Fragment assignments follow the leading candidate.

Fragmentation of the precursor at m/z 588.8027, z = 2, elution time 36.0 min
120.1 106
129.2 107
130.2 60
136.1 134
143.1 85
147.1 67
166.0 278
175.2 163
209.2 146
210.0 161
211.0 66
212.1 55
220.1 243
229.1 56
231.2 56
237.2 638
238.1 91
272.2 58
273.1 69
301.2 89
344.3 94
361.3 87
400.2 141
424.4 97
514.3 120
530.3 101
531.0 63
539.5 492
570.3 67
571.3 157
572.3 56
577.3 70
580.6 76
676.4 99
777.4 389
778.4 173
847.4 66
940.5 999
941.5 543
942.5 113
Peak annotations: 940.5 (y7) | 237.2 (b2) | 941.5 (y7 isotope) | 539.5 (y8 2+) | 777.4 (y6) | 220.1 (b2-NH3) | 778.4 (y6 isotope) | 175.2 (y1) | 209.2 (a2) | 400.2 (b3) | 136.1 (Y immonium) | 530.3 (y8-H2O 2+) | 676.4 (y5) | 344.3 (y2-NH3) | 361.3 (y2) | 577.3 (y4)
Assignment: VHYTVCIWR
Posterior probability: 99%
Modifications: none
Mass error: -0.1 ppm
Intensity explained: 67%
Bonds covered: 7 of 8
Precursor neutral mass: 1175.591 Da
Stretches of unproven order: C6-I7

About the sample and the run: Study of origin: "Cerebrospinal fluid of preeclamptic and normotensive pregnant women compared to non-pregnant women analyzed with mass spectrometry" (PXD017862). In terms of species, the sample is from Homo sapiens. The sample: material: cerebrospinal fluid. The protein sample was treated with trypsin for digestion. Instrument and fragmentation method: Orbitrap Fusion Lumos, HCD. Fragments were measured at unit resolution, so match them within 0.5 m/z.